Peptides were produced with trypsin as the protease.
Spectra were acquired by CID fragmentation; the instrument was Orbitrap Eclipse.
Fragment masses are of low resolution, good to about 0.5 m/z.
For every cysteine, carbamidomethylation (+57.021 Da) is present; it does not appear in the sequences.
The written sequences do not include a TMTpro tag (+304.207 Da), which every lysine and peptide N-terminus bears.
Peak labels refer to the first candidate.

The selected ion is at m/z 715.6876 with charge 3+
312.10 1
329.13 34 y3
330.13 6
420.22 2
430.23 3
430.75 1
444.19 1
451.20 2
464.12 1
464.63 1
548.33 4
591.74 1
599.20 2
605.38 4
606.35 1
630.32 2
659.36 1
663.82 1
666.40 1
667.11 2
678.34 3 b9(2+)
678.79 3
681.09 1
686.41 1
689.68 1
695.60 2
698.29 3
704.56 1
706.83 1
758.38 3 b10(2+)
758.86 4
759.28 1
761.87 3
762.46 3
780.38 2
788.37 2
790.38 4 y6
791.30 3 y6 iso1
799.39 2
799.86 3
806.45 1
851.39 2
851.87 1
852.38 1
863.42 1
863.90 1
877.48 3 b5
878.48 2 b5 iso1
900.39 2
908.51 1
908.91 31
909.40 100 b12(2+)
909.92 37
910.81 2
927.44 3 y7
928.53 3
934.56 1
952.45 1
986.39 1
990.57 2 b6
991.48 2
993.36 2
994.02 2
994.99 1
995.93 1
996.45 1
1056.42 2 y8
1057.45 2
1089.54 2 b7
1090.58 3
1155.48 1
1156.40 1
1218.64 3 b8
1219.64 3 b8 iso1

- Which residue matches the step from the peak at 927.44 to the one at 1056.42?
  The match is glutamate (E): gap 128.98, residue mass 129.04.

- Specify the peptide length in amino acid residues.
  A total of 15 residues.

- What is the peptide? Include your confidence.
  DIWSALVEHCWDPGR
Certainty: 99%
Lower-ranked matches: none close

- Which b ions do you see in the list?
  b5, b6, b7, b8, b9, b10 and b12.

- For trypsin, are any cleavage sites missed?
  Zero missed sites.

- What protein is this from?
  Mannosylglycerate hydrolase MGH1-like glycoside hydrolase domain-containing protein (KY5_0712, A0A291Q1W1), residues 262 to 276.

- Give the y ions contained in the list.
  y3, y6, y7 and y8.